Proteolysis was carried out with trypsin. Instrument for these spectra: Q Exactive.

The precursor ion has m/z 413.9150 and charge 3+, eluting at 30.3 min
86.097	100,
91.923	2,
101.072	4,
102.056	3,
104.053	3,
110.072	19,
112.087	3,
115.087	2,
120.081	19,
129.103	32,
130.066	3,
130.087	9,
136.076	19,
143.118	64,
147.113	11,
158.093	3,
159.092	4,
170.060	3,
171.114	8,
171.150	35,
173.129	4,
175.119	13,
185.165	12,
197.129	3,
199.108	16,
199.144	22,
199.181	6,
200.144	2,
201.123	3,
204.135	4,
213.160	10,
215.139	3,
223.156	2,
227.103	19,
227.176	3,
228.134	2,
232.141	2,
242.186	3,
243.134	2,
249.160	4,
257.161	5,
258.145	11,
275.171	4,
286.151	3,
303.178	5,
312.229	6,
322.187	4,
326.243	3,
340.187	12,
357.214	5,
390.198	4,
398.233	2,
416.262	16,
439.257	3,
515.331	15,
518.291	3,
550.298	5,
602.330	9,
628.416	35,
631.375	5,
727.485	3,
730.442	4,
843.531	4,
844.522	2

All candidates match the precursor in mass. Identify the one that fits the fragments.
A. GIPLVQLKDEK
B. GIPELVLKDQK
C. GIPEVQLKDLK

B, which is GIPELVLKDQK.

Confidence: 99%
Fragment matches: 86.097: L/I immonium; 101.072: Q immonium; 102.056: E immonium; 129.103: y_1-H2O; 130.087: y_1-NH3; 143.118: a_2; 147.113: y_1; 171.114: b_2; 257.161: y_2-H2O; 258.145: y_2-NH3; 275.171: y_2; 326.243: internal-LVL; 340.187: internal-IPE; 357.214: y_6-NH3++; 390.198: y_3; 439.257: internal-PELV; 518.291: y_4; 631.375: y_5; 730.442: y_6; 843.531: y_7